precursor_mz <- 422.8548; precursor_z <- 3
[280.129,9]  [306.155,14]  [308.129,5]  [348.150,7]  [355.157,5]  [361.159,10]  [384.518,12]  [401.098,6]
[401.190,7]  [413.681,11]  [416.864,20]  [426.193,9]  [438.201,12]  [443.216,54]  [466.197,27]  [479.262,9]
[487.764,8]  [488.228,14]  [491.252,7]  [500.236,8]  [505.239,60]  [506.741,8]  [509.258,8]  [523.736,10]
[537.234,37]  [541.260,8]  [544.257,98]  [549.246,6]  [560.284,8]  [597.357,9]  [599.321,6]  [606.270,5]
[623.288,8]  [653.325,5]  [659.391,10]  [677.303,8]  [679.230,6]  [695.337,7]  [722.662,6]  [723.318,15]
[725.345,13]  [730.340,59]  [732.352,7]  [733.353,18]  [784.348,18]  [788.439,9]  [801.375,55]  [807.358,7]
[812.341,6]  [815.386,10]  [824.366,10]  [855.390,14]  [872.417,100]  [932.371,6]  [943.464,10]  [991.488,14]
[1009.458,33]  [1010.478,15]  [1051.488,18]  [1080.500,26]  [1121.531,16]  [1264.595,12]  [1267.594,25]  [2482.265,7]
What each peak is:
306.155 y2
384.518 y10^3+
401.190 y6^2+
416.864 p-H2O^3+
426.193 y3-NH3
438.201 a5
443.216 y3
466.197 b5
505.239 y8^2+
537.234 b6
544.257 y4
723.318 b7
730.340 y5
784.348 y6-NH3
801.375 y6
824.366 b8
855.390 y7-NH3
872.417 y7
1009.458 y8
1010.478 y8 M+1
1080.500 y9
Peptide call: DAAHAAWTHMR - 0.90
Modifications: none | Chemical formula: C54H79N19O15S | Calculated mass: 1265.5724 Da | Mass error: -23.5 ppm | Share of listed intensity explained: 64% | Bonds covered: 9 of 10

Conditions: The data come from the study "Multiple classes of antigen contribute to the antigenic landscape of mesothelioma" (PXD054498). Material from Homo sapiens was analysed. Conditions of this sample: material: pleural effusion cells; clinical group: epithelioid malignant pleural mesothelioma; extract: HLA class I peptides (W6/32 immunoprecipitation). Digestion: none; peptides measured without protease treatment. The measurements were made on Bruker Daltonics timsTOF series.